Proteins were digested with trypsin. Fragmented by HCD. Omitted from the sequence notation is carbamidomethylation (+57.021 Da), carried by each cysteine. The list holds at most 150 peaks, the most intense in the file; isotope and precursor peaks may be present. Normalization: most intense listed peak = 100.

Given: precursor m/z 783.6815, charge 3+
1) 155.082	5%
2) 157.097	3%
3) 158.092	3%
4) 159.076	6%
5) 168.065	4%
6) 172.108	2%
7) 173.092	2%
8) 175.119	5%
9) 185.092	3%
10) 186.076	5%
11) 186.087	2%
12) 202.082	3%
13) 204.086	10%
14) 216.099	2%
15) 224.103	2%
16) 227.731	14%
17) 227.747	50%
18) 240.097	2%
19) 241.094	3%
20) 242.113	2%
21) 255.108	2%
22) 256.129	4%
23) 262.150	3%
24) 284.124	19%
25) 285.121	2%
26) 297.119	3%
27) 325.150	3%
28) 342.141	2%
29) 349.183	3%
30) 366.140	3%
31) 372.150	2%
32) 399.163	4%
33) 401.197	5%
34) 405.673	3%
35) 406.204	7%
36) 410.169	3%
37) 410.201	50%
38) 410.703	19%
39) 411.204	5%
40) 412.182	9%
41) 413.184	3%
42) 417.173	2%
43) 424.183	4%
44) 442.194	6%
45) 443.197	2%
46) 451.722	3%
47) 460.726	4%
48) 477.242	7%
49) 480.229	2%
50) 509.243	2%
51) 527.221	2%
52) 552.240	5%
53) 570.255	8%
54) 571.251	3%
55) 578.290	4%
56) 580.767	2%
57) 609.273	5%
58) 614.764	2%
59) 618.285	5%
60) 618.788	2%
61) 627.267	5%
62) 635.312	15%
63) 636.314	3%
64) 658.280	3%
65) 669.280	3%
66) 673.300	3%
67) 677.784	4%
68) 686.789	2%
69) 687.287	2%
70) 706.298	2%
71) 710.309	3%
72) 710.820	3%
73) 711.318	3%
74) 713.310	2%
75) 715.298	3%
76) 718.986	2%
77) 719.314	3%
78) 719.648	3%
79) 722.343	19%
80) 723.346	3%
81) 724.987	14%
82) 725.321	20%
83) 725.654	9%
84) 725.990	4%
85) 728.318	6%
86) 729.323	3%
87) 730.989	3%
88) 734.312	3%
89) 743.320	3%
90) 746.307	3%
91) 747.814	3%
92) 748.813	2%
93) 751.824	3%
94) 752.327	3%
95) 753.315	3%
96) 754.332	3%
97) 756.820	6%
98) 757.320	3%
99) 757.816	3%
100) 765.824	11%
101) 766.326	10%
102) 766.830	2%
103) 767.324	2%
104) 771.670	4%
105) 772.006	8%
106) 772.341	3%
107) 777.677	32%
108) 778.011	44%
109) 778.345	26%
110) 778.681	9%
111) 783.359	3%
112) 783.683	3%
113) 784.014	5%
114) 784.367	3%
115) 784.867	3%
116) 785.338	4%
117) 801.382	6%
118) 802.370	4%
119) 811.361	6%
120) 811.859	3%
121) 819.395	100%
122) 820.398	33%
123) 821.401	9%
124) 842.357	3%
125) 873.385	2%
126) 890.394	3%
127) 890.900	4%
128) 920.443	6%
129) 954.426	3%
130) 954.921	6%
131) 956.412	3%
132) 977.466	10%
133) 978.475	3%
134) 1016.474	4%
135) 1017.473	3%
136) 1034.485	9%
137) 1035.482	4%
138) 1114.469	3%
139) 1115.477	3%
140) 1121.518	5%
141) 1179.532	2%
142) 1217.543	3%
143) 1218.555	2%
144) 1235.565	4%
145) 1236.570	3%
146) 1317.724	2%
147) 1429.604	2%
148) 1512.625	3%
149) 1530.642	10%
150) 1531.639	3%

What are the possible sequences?
ASPGEQGTGGSGQGGSGGTPSGTAGSSR
How sure: very strong

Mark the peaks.
175.119 is y1 +R, 262.150 is y2 +S, 349.183 is y3 +S, 406.204 is y4 +G, 477.242 is y5 +A, 578.290 is y6 +T, 635.312 is y7 +G, 722.343 is y8 +S, 819.395 is y9 +P, 410.201 is y9++, 920.443 is y10 +T, 460.726 is y10++, 977.466 is y11 +G, 1034.485 is y12 +G, 1121.518 is y13 +S, 1235.565 is y15 +GG, 618.285 is y15++, 710.820 is y17++ +GQ, 754.332 is y18++ +S, 811.361 is y20++ +GG, 890.394 is y22++ +GT, 954.426 is y23++ +Q, 730.989 is y26+++ +PGE, 159.076 is b2 +AS, 256.129 is b3 +P, 442.194 is b5 +GE, 570.255 is b6 +Q, 627.267 is b7 +G, 728.318 is b8 +T, 785.338 is b9 +G, 842.357 is b10 +G, 1114.469 is b13 +SGQ, 1429.604 is b18, 1530.642 is b19 +T, 158.092 is y1-NH3, 801.382 is y9-H2O, 802.370 is y9-NH3, 401.197 is y9-H2O++, 451.722 is y10-H2O++, 480.229 is y11-H2O++, 1016.474 is y12-H2O, 580.767 is y14-H2O++, 1217.543 is y15-H2O, 673.300 is y16-H2O++, 424.183 is b5-H2O, 552.240 is b6-H2O, 710.309 is b8-H2O, 1512.625 is b19-H2O, 777.677 is parent-H2O+++, 783.683 is parent+++, 155.082 is int PG, 157.097 is int SP-CO, 173.092 is int TA, 185.092 is int SP, 186.087 is int QG, 202.082 is int GGS, 216.099 is int GTG, 224.103 is int SPG-H2O, 242.113 is int SPG, 284.124 is int PGE, 372.150 is int GEQG, 412.182 is int PGEQ, 410.703 is y9++ iso1, 411.204 is y9++ iso2, 413.184 is int PGEQ iso1, 443.197 is b5 iso1, 618.788 is y15++ iso1, 636.314 is y7 iso1, 711.318 is y17++ iso1, 723.346 is y8 iso1, 729.323 is b8 iso1, 778.011 is parent-H2O+++ iso1, 778.345 is parent-H2O+++ iso2, 778.681 is parent-H2O+++ iso3, 784.014 is parent+++ iso1, 811.859 is y20++ iso1, 820.398 is y9 iso1, 821.401 is y9 iso2, 890.900 is y22++ iso1, 954.921 is y23++ iso1, 978.475 is y11 iso1, 1017.473 is y12-H2O iso1, 1035.482 is y12 iso1, 1115.477 is b13 iso1, 1218.555 is y15-H2O iso1, 1236.570 is y15 iso1, 1531.639 is b19 iso1